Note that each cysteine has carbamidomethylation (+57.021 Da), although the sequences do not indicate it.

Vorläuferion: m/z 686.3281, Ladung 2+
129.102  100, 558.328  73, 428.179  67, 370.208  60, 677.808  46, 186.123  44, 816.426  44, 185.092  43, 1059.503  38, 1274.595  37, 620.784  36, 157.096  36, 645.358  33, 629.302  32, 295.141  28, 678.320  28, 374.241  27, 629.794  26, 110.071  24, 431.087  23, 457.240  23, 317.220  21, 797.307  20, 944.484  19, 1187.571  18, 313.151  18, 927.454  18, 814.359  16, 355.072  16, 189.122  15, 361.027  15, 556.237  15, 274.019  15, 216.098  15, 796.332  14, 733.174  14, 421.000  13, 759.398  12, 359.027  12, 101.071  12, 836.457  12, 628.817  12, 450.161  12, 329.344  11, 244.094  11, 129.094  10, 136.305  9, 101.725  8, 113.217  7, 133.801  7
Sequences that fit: {"PSQDQGNSPSGKGL": "50%", "PSQDQGNSPSGKGI": "50%"}
Fragment assignments, assuming the first: 101.071 [Imm-Q], 157.096 [a2], 185.092 [b2], 186.123 [internal-GK], 189.122 [y2], 216.098 [internal-SQ], 244.094 [internal-QD], 295.141 [b3-H2O], 313.151 [b3], 317.220 [y3], 370.208 [internal-PSGK], 374.241 [y4], 428.179 [b4], 556.237 [b5], 558.328 [y6], 620.784 [b13 2+], 645.358 [y7], 677.808 [p-NH3 2+], 759.398 [y8], 796.332 [b8-H2O], 797.307 [b8-NH3], 816.426 [y9], 927.454 [y10-NH3], 944.484 [y10], 1059.503 [y11], 1187.571 [y12], 1274.595 [y13]

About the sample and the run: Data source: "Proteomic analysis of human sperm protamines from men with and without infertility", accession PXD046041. Origin (species): Homo sapiens. The study assesses protamine isoforms and post-translational modifications in human sperm to find how they differ in infertile men with reduced sperm motility or low sperm count. Sperm from fertile normozoospermic men, infertile asthenozoospermic men and infertile oligoasthenoteratozoospermic men were analysed by top-down and bottom-up LC-MS. These bottom-up runs digest gel-isolated protamine bands with trypsin, chymotrypsin or elastase. Sample details: material: sperm; extract: acid-extracted protamines, gel bands of protamine 1 and 2. Digestion of the proteins employed chymotrypsin. Recorded on Orbitrap Fusion Lumos.